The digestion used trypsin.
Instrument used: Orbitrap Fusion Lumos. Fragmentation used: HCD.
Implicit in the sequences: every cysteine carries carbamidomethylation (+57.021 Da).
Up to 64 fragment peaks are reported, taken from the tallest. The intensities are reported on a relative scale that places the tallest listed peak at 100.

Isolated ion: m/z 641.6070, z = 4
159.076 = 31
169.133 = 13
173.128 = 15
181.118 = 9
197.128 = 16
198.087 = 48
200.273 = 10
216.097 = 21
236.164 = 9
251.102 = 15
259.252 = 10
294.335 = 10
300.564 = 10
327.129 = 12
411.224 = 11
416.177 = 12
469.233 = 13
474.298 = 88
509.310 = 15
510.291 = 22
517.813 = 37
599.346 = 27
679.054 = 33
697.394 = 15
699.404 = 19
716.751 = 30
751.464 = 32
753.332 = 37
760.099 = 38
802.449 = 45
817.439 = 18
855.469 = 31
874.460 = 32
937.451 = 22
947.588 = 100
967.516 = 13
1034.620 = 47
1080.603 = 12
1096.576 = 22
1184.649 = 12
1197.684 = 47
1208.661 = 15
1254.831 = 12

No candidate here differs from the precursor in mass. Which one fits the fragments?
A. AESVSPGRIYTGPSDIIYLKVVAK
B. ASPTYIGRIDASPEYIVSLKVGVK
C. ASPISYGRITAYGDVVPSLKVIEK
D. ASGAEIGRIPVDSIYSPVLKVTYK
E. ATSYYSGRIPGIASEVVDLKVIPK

D fits best.

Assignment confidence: very strong
Fragment ions: 411.224 (y3) | 510.291 (y4) | 751.464 (y6) | 947.588 (y8) | 474.298 (y8^2) | 1034.620 (y9) | 517.813 (y9^2) | 1197.684 (y10) | 599.346 (y10^2) | 699.404 (y12^2) | 679.054 (y18^3) | 716.751 (y19^3) | 802.449 (y22^3) | 159.076 (b2) | 216.097 (b3) | 416.177 (b5) | 855.469 (b9) | 198.087 (b3-H2O) | 169.133 (internal PV-CO) | 197.128 (internal PV) | 251.102 (internal YS)
Likely co-fragmented peptide: AHGCDVLIALGGGSVIDAAK, charge 3, m/z 642.00; its peaks: 753.332 (b7) | 817.439 (y9) | 874.460 (y10) | 937.451 (b9)